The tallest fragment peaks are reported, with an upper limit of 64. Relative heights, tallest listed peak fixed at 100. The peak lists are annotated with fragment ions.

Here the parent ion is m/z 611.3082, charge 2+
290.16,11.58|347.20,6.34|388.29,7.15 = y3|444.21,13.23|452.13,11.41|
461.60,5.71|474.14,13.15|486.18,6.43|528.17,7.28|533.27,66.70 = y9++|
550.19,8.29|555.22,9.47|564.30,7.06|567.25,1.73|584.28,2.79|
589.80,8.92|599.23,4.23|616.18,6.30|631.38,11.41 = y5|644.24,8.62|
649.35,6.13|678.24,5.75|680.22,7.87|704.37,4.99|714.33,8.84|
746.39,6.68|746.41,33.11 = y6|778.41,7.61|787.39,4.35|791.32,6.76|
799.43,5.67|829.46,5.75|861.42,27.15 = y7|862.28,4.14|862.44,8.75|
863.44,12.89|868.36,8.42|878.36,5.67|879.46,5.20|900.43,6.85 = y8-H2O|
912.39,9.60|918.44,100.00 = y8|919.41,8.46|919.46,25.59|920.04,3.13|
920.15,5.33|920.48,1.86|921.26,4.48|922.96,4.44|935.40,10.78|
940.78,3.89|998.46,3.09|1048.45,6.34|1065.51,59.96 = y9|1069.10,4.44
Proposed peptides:
1) GVFGDDENLKK (confidence 99%)
Modifications: none
Theoretical neutral mass: 1220.6037 Da
Explained intensity: 48%
Bonds covered: 6 of 10
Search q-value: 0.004
Residues the ladder does not order: G1-V2, E7-N8, L9-K11

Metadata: Digestion of the proteins employed trypsin.